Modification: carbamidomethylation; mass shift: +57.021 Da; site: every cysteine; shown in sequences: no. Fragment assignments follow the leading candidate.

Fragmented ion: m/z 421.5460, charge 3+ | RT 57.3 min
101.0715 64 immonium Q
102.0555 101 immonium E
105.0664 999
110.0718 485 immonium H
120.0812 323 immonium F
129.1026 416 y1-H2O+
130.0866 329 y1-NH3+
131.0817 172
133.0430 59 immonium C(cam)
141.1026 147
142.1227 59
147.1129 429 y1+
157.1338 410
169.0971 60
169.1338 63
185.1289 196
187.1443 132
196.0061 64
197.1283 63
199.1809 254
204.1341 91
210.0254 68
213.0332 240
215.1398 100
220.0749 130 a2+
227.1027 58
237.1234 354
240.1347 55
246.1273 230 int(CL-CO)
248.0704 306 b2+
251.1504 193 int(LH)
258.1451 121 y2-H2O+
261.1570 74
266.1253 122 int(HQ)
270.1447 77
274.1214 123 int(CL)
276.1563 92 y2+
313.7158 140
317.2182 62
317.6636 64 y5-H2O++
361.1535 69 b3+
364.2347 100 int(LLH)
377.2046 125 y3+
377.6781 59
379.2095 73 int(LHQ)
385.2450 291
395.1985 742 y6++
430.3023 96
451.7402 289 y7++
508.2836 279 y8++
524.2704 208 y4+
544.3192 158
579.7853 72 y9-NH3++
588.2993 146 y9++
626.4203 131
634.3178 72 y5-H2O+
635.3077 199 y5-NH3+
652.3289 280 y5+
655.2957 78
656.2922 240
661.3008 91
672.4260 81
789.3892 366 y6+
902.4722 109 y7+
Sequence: SCLLHQFTEK [0.99]
Modified residues: only the fixed ones
Chemical formula: C55H87N15O17S
Mass error: +2.9 ppm
Backbone bonds with an ion: 9 of 9
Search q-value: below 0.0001
From protein: Ras-related protein Rab-14 (Rab14, Q91V41)
Taxon: Mus musculus
Measured neutral mass: 1261.616 Da

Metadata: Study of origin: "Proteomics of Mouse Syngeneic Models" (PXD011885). Sample from Mus musculus. Sample conditions: strain: EMT6; tumor type: breast cancer; extract: membrane-enriched fraction. Proteins were subjected to digestion with trypsin. The instrument was Q Exactive, and the fragmentation method was HCD.